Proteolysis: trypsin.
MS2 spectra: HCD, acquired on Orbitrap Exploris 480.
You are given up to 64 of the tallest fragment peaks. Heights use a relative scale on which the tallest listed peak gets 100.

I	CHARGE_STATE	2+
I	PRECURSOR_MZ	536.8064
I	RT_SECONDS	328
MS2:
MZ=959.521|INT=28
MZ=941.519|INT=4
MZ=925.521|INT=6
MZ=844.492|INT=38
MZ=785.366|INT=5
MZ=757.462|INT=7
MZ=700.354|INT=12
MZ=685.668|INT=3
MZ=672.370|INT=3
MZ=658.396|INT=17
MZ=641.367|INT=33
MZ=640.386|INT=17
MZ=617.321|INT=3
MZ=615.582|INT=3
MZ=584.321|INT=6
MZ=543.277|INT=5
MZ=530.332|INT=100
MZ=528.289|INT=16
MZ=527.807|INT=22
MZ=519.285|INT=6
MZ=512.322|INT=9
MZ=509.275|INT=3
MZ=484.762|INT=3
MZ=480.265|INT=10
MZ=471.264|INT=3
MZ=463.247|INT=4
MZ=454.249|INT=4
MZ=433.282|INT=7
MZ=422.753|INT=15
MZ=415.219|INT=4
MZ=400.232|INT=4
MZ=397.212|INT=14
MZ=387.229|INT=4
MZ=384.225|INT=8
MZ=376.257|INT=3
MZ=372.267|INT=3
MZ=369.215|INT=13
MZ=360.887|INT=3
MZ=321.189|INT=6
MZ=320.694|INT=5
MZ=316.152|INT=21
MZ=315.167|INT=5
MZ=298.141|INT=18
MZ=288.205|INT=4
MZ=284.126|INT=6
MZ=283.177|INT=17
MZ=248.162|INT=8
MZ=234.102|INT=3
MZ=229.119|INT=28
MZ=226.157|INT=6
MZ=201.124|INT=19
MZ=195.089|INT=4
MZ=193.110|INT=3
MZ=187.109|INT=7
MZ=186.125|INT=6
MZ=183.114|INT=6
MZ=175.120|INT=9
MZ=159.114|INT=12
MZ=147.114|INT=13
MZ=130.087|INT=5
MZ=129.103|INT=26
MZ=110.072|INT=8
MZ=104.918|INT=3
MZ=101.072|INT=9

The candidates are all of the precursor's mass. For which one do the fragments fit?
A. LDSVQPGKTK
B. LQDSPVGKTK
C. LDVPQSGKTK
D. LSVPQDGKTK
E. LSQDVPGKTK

A

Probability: 0.99
Peaks accounted for: 101.072 is Q immonium; 129.103 is y1-H2O; 130.087 is y1-NH3; 147.114 is y1; 159.114 is int(SV-CO); 186.125 is int(GK); 187.109 is int(SV); 201.124 is a2; 229.119 is b2; 248.162 is y2; 283.177 is int(PGK); 298.141 is b3-H2O; 315.167 is int(SVQ); 316.152 is b3; 320.694 is y6-H2O++; 321.189 is y6-NH3++; 376.257 is y3; 384.225 is int(PGKT); 397.212 is b4-H2O; 415.219 is b4; 422.753 is y8++; 433.282 is y4; 471.264 is y9-H2O++; 480.265 is y9++; 512.322 is y5-H2O; 527.807 is parent-H2O++; 528.289 is parent-NH3++; 530.332 is y5; 543.277 is b5; 640.386 is y6-H2O; 641.367 is y6-NH3; 658.396 is y6; 757.462 is y7; 844.492 is y8; 941.519 is y9-H2O; 959.521 is y9